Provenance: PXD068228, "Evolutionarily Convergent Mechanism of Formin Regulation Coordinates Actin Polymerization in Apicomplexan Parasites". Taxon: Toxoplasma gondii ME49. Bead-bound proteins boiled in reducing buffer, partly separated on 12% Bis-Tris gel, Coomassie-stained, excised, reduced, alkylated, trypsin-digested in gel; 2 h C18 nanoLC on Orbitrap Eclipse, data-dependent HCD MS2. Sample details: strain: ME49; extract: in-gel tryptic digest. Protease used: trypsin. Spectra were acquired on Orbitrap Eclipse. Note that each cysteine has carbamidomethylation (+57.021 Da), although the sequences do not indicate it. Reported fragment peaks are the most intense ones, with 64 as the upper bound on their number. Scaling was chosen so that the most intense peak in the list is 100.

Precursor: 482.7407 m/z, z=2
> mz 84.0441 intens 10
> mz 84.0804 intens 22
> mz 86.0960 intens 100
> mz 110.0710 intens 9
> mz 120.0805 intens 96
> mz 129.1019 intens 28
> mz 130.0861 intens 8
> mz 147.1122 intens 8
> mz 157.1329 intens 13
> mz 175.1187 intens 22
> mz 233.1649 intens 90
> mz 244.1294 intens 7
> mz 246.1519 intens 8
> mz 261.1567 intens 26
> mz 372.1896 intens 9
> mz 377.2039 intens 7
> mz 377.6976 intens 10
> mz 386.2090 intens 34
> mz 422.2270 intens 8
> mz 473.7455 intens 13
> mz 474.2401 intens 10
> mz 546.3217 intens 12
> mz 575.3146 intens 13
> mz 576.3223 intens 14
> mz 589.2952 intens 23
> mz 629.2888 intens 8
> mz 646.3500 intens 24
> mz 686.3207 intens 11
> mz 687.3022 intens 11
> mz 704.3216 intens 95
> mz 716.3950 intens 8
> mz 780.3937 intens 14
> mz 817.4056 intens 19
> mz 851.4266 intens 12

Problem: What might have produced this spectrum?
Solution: FIDAQENK 99%

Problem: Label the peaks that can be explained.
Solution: 84.0441 = E-H2O immonium | 84.0804 = K-NH3 immonium | 86.0960 = L/I immonium | 120.0805 = F immonium | 129.1019 = y1-H2O | 130.0861 = y1-NH3 | 147.1122 = y1 | 233.1649 = a2 | 244.1294 = y2-NH3 | 261.1567 = b2 | 372.1896 = y3-H2O | 589.2952 = y5 | 686.3207 = b6-H2O | 687.3022 = b6-NH3 | 704.3216 = b6 | 817.4056 = y7

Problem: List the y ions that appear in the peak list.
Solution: y1, y5 and y7.

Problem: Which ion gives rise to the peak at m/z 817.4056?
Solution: Peak at m/z 817.4056, assigned y7: the last 7 residues (IDAQENK), charge 1+.

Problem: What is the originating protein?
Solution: Nuclear transport factor 2 (Ntf2) domain-containing protein (TGME49_243960, S8GF98), residues 266 to 273.